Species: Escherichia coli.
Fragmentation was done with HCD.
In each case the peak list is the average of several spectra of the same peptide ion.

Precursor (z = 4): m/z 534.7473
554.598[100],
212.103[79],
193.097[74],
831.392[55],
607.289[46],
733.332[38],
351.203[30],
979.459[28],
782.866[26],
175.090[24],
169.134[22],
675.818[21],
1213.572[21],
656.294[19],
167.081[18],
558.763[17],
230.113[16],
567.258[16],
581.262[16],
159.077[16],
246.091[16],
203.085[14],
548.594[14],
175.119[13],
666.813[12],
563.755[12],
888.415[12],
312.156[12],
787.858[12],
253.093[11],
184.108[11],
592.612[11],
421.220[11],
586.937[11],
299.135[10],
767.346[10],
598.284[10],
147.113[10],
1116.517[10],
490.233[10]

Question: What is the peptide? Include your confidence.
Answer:
* GTAMNPVDHPHGGGEGRN(+0.98)FGK 99%

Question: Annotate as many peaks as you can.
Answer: 147.113: y1 | 159.077: b2 | 175.090: int. AM-28 | 203.085: int. AM | 212.103: b3-18 | 230.113: b3 | 246.091: int. MN | 253.093: int. DH | 312.156: int. PVD | 351.203: y3 | 490.233: y10(2+) | 554.598: y16(3+) | 558.763: y11(2+) | 592.612: y17(3+) | 598.284: y12-18(2+) | 607.289: y12(2+) | 666.813: y13-18(2+) | 675.818: y13(2+) | 733.332: y14(2+) | 782.866: y15(2+) | 831.392: y16(2+) | 888.415: y17(2+) | 979.459: y10 | 1116.517: y11 | 1213.572: y12

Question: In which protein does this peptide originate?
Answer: Large ribosomal subunit protein uL2 (rplB, P60422), residues 222 to 242.

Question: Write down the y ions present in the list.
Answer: y1, y3, y10, y11, y12, y13, y14, y15, y16 and y17.

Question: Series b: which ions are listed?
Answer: b2 and b3.

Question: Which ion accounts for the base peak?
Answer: Assignment for m/z 554.598: y16(3+), i.e. the last 16 residues (PVDHPHGGGEGRNFGK), charge 3+.